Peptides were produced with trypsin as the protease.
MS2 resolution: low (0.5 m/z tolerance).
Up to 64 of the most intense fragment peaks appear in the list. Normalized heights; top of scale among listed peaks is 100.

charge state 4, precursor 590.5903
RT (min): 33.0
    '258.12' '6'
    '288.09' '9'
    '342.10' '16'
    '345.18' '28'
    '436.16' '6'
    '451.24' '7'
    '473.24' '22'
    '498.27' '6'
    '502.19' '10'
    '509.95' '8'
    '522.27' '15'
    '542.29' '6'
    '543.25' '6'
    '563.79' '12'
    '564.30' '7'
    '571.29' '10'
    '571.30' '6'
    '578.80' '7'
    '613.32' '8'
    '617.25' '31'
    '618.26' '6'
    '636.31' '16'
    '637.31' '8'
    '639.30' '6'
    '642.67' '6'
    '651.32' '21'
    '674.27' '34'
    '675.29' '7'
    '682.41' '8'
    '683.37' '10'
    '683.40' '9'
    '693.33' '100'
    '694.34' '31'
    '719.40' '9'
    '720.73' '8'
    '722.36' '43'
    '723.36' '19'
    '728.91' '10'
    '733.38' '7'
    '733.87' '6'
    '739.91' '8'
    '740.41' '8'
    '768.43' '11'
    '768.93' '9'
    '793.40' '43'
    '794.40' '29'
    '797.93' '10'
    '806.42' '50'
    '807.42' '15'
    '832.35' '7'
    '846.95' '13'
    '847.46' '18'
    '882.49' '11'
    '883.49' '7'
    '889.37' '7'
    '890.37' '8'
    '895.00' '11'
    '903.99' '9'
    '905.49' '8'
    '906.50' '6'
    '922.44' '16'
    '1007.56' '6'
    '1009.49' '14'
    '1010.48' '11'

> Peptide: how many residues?
A total of 22 residues.

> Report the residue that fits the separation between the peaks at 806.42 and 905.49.
The gap amounts to 99.07; the matching residue is valine (V) at residue mass 99.07.

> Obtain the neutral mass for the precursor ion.
2358.332 Da = 4 × (m/z − 1.00728).

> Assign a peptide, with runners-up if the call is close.
1. AEKNKPTLIMVKTVIGYGAPTK, probability 0.99

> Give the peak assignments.
y3 at 345.18, y5 at 473.24, y6 at 636.31, y7 at 693.33, y8 at 806.42, y9 at 905.49, y12++ at 617.25, y13++ at 683.37, y14++ at 739.91, y16++ at 846.95, y17++ at 895.00, b5 at 571.29, b8 at 882.49, b9++ at 498.27, b10++ at 563.79, b11++ at 613.32, b6-NH3 at 651.32, b14-H2O++ at 768.43, b13-NH3++ or b13-H2O++ at 719.40, y6 isotope at 637.31, y7 isotope at 694.34, y8 isotope at 807.42, b8 isotope at 883.49

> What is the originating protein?
transketolase (A6YAZ5), residues 394 to 415; number of other genes with the same peptide: 1.

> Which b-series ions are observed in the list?
b5, b8, b9, b10 and b11.

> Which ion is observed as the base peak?
You are looking at y7 at m/z 693.33, which corresponds to the last 7 residues (GYGAPTK), charge 1+.